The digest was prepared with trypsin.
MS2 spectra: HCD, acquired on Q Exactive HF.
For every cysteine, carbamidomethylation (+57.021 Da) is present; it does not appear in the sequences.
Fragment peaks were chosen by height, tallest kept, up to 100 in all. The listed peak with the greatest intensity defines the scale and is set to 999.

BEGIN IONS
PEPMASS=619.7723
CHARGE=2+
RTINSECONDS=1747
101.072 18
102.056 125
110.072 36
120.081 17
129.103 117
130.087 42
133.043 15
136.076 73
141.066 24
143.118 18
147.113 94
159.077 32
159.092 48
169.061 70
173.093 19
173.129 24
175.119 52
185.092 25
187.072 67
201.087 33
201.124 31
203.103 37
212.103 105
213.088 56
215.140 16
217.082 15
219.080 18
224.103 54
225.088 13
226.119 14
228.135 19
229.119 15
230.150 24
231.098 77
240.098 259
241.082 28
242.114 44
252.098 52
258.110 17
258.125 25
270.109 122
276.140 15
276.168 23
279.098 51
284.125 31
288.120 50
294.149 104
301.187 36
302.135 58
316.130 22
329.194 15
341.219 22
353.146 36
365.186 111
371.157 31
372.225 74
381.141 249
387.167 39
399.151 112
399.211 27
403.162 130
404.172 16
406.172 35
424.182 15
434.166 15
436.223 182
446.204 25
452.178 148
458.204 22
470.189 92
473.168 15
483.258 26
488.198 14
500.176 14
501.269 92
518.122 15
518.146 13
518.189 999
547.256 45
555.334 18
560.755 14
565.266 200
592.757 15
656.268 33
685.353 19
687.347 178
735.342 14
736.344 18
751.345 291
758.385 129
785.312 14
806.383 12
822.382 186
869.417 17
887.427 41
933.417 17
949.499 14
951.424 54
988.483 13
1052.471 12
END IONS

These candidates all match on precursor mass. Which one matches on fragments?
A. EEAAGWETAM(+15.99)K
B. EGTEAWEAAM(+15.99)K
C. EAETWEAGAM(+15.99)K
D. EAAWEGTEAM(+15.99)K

Which one? B, EGTEAWEAAM(+15.99)K. b and y ions matched to peaks: 3 for A, 12 for B, 4 for C and 5 for D.

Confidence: very high
Fragment assignments:
ion	m/z
a1	102.056
y1-H2O	129.103
y1-NH3	130.087
y1	147.113
a2	159.077
imm W	159.092
b2-H2O	169.061
b2	187.072
y2-CH4SO	230.150
b3-H2O	270.109
y2-H2O	276.140
int(TEA-H2O)	284.125
b3	288.120
y2	294.149
y3-CH4SO	301.187
int(TEA)	302.135
y3	365.186
y4-CH4SO	372.225
int(EAW)	387.167
b4-H2O	399.151
y4	436.223
int(AWEA)	458.204
b5-H2O	470.189
b5	488.198
y5-CH4SO	501.269
y5-H2O	547.256
y5	565.266
b6-H2O	656.268
y6-CH4SO	687.347
y6	751.345
y7-CH4SO	758.385
b7-H2O	785.312
y7	822.382
y8-CH4SO	887.427
y8-H2O	933.417
y8	951.424
y9	1052.471